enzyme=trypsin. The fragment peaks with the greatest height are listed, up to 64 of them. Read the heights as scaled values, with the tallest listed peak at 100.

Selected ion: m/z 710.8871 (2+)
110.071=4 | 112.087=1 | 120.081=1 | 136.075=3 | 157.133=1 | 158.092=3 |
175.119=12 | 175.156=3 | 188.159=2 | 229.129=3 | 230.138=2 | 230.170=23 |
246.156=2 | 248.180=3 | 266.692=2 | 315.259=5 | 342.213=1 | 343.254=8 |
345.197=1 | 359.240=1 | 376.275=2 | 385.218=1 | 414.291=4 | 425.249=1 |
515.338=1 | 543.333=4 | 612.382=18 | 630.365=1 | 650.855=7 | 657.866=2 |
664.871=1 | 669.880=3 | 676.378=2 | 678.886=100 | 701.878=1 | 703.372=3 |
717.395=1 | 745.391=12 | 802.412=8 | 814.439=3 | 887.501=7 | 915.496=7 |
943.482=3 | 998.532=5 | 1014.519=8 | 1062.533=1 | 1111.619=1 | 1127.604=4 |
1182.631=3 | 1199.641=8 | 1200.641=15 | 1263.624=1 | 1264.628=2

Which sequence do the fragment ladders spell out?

The precursor at m/z 710.8871, charge 2+, has a neutral mass of 1419.760 Da.

Stepping through the y ions from the C-terminus, beginning from water plus a proton (19.018):
y1 175.119: +156.101 = R
y2 246.156: +71.037 = A
y3 359.240: +113.084 = L/I
y(n) 676.378: +317.138 = a mass that would fit M + W
Last y ion to MH+: 744.39 = residues not identified by this step

b ions, from the N-terminus, starting at a proton (1.007):
b1 343.254: +342.247 = L/I with the terminal +229.16
b2 414.291: +71.037 = A
b3 543.333: +129.042 = E
b4 630.365: +87.032 = S
b5 745.391: +115.026 = D
b6 802.412: +57.021 = G
b7 915.496: +113.084 = L/I
b8 1062.533: +147.037 = M(+15.99)
Step from the last b ion to MH+ less water: 340.22 = residues not identified by this step

The matched peptide reads (tmt)-LAESDGIM(ox)IAR and has a calculated mass of 1419.759 Da. Note that the steps do not separate L from I.

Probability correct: 99%
Peak identities: p-CH4SO++ = 678.886; tag ion = 230.170; y6-CH4SO = 612.382; b5 = 745.391; y1 = 175.119; y10-CH4SO = 1014.519; b6 = 802.412; b1 = 343.254; a7 = 887.501; b7 = 915.496; b8-CH4SO = 998.532; a1 = 315.259; b3 = 543.333; b2 = 414.291; y2-NH3 = 229.129; y8-CH4SO = 814.439; y1-NH3 = 158.092; y9-CH4SO = 943.482; y6 = 676.378; y2 = 246.156; Imm-R-NH3 = 112.087; b9-CH4SO = 1111.619; b4 = 630.365; y3-NH3 = 342.213; b8 = 1062.533; p-H2O++ = 701.878; a5 = 717.395; a3 = 515.338; y3 = 359.240